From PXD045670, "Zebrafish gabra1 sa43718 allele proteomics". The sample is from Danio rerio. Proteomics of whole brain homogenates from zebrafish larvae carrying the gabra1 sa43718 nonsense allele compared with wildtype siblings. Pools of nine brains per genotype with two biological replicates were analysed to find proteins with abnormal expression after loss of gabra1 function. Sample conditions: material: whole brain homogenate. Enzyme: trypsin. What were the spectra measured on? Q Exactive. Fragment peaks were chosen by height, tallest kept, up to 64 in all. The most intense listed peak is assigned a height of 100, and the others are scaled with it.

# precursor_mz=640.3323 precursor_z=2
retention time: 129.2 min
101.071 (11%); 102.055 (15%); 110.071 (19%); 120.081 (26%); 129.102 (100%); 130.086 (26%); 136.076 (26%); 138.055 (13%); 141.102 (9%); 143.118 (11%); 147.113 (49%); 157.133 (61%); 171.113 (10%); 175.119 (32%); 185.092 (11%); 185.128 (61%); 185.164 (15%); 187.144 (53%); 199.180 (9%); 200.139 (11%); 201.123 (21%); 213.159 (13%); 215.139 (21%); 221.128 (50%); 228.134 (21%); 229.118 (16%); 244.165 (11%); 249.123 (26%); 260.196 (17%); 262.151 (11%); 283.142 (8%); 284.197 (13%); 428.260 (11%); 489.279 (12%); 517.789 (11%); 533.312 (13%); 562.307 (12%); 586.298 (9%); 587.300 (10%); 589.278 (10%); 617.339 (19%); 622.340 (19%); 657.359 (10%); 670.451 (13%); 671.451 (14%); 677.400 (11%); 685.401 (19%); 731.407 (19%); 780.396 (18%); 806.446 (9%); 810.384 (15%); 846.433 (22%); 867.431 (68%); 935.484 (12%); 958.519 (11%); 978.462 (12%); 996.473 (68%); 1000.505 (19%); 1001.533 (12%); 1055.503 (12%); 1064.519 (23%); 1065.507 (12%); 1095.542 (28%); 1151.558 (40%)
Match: ALVESYQNLSR, 90%
Formula: C55H90N16O19; Error: -5.3 ppm; Share of listed intensity explained: 34%; Backbone bonds with an ion: 8 of 10; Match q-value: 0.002; From protein: Abl interactor 1b isoform X1 (abi1b, A0A286YAJ7); Position in protein: 31-41; Precursor neutral mass: 1278.650 Da
Peaks accounted for: immonium Q (101.071), immonium E (102.055), immonium Y (136.076), a2 (157.133), y1 (175.119), b2 (185.128), y2 (262.151), b3 (284.197), y4 (489.279), y5 (617.339), y6 (780.396), y7 (867.431), y8-18 (978.462), y8 (996.473), b9-18 (1000.505), y9 (1095.542)
Further peaks fit a co-eluting peptide: KSEEEIEFLR [z=2] - y5 (677.400), y6 (806.446), y7 (935.484), y8 (1064.519), y9 (1151.558)